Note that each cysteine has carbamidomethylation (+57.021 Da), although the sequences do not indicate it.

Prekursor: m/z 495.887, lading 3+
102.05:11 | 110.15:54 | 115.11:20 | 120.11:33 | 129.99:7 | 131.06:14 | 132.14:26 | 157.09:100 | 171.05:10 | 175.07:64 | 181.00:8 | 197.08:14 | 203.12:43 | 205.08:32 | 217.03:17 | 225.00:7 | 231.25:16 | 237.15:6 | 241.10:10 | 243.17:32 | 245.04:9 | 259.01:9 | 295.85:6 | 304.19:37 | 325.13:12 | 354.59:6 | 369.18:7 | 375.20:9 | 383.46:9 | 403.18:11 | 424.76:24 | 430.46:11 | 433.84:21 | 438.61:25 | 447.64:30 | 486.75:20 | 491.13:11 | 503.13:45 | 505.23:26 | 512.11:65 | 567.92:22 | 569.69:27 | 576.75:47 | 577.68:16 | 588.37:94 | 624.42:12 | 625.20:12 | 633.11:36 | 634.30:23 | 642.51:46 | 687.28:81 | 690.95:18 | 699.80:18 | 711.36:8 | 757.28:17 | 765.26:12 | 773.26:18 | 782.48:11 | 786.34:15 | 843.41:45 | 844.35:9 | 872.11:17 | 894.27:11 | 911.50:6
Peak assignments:
132.14  y1 +L
782.48  y6
911.50  y7 +E
642.51  y10++ +EDQ
699.80  y11++ +D
203.12  b2 +SD
175.07  a2
304.19  a3
110.15  imm(H)
Putative peptide: SDEDQERVHEEL
Match probability: 0.99
Next best: none
Mods: none
Chemical formula: C59H92N18O27
Intensity explained: 20%
Residues the ladder does not order: E3-Q5, R7-E11

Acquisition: The data also support Vero E6 genome annotation and spectral libraries for DIA and PRM assays of viral proteins. For digestion, trypsin was used. Instrument used: Orbitrap Fusion Lumos. Low-resolution MS/MS; allow 0.5 m/z on fragment masses.